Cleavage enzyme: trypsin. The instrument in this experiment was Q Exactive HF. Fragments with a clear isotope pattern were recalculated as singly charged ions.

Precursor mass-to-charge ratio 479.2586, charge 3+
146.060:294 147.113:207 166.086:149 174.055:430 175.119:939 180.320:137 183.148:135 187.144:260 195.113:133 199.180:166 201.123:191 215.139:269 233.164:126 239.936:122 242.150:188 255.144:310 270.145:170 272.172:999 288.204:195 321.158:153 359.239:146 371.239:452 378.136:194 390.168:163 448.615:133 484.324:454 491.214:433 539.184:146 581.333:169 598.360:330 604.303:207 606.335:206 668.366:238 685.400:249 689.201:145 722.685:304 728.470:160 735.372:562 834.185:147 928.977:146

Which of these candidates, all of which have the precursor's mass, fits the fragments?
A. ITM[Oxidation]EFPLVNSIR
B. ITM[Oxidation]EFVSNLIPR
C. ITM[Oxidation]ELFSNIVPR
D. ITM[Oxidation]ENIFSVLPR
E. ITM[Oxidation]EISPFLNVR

C, that is, ITM[Oxidation]ELFSNIVPR. b and y ions that find a matching peak: 4 for A, 4 for B, 9 for C, 5 for D and 4 for E.

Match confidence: 99%
Ions assigned:
175.119  y1
187.144  a2
215.139  b2
255.144  y2-NH3
272.172  y2
371.239  y3
390.168  internal-M[Oxidation]EL
484.324  y4
491.214  b4
598.360  y5
604.303  b5
668.366  y6-NH3
685.400  y6